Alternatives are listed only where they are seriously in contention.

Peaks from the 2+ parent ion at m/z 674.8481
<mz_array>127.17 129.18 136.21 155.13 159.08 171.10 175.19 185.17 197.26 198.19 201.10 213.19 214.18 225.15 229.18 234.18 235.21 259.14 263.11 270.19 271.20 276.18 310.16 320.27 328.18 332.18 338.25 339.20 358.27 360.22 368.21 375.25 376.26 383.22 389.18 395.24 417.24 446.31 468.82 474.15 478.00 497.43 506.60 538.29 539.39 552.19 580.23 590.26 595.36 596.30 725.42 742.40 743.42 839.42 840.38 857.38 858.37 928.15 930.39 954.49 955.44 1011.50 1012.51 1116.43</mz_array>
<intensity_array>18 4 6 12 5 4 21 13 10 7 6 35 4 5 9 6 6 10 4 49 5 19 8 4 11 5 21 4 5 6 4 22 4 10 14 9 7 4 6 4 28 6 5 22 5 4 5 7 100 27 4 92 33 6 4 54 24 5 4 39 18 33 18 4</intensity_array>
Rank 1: [Ammonia-loss]-QLLGPDFGYVTR (very high)
Theoretical neutral mass: 1347.6823 Da
Explained intensity: 69%
Cleavages seen: 10 of 11
Species: Mus musculus
Measured neutral mass: 1347.682 Da
Order taken from the database: Q1-L2
Labelled peaks: 136.21 immonium Y, 175.19 y1, 197.26 a2, 225.15 b2, 259.14 y2-NH3, 276.18 y2, 310.16 a3, 320.27 b3-H2O, 338.25 b3, 358.27 y3-NH3, 375.25 y3, 376.26 y3 iso1, 395.24 b4, 478.00 y8²⁺, 538.29 y4, 539.39 y4 iso1, 590.26 b6-NH3, 595.36 y5, 596.30 y5 iso1, 725.42 y6-NH3, 742.40 y6, 743.42 y6 iso1, 839.42 y7-H2O, 857.38 y7, 858.37 y7 iso1, 954.49 y8, 955.44 y8 iso1, 1011.50 y9, 1012.51 y9 iso1

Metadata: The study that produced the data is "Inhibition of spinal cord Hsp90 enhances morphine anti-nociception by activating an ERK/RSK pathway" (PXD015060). Species: Mus musculus. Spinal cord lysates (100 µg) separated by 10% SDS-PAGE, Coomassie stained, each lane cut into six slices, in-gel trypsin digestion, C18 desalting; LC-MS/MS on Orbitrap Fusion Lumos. Recorded for this sample: material: spinal cord lysate; extract: SDS-PAGE gel slice, in-gel trypsin digest. The spectra were recorded on Orbitrap Fusion Lumos. Low-resolution MS/MS; allow 0.5 m/z on fragment masses.